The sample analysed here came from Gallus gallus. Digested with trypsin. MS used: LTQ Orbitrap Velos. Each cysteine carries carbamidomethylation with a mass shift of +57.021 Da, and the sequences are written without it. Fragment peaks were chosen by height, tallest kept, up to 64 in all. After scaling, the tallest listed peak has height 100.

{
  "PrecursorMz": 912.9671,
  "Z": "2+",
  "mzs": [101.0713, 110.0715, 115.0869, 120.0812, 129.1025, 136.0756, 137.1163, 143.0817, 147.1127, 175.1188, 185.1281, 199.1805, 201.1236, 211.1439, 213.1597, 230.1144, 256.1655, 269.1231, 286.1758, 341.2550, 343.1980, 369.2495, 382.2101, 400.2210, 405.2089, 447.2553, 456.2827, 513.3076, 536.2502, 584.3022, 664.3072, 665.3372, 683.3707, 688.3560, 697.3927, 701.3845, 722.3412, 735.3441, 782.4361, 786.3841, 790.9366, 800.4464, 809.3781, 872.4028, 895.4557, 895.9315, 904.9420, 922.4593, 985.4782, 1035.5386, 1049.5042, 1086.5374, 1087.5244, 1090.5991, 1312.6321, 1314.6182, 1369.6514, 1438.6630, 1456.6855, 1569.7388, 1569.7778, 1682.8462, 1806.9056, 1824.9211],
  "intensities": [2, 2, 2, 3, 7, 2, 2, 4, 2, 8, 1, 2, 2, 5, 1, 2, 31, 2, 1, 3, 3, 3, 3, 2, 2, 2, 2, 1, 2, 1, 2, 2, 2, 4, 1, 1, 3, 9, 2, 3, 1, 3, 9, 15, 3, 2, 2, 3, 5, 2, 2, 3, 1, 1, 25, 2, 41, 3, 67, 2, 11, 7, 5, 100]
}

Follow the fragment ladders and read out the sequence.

The precursor, m/z 912.9671 with charge state 2+, has neutral mass 1823.920 Da.

For the y series, read from the C-terminus and start from water plus a proton (19.018):
y1 175.1188: +156.1010 = R
y3 405.2089: +230.0901 = possibly E + T, or M + V
y4 536.2502: +131.0413 = M
y5 664.3072: +128.0570 = Q
y6 735.3441: +71.0369 = A
y7 872.4028: +137.0587 = H
y8 985.4782: +113.0754 = L/I
y9 1086.5374: +101.0592 = T
y11 1312.6321: +226.0947 = possibly E + P
y12 1369.6514: +57.0193 = G
y13 1456.6855: +87.0341 = S
y14 1569.7778: +113.0923 = L/I
y15 1682.8462: +113.0684 = L/I
Beyond the last y ion, up to the whole peptide (MH+): 142.08 = perhaps A + A

b ladder, starting at 1.007 for a proton, read from the N-terminus:
b2 143.0817: +142.0744 = perhaps A + A
b3 256.1655: +113.0838 = L/I
b4 369.2495: +113.0840 = L/I
b5 456.2827: +87.0332 = S
b6 513.3076: +57.0249 = G
b? 1090.5991: +577.2915 = an unread stretch

So far the sequence reads (142.0744 Da)LLSG(226.0947 Da)TLHAQM(230.0901 Da)R, with masses in place of the unread parts. I and L are not distinguished.

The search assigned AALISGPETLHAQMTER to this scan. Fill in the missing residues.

The gap of 142.0744 is AA, calculated 142.074.
The gap of 226.0947 is PE, calculated 226.095.
The gap of 230.0901 is TE, calculated 230.090.
The whole peptide comes to 1823.920 Da, against 1823.920 measured.

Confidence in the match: high
Interpreted peaks: 101.0713 is Imm-Q, 110.0715 is Imm-H, 115.0869 is a2+, 143.0817 is b2+, 175.1188 is y1+, 185.1281 is int AL, 201.1236 is int IS, 256.1655 is b3+, 341.2550 is a4+, 369.2495 is b4+, 405.2089 is y3+, 456.2827 is b5+, 513.3076 is b6+, 536.2502 is y4+, 664.3072 is y5+, 735.3441 is y6+, 872.4028 is y7+, 985.4782 is y8+, 1086.5374 is y9+, 1090.5991 is b11+, 1312.6321 is y11+, 1369.6514 is y12+, 1438.6630 is y13-H2O+, 1456.6855 is y13+, 1569.7778 is y14+, 1682.8462 is y15+, 1824.9211 is precursor+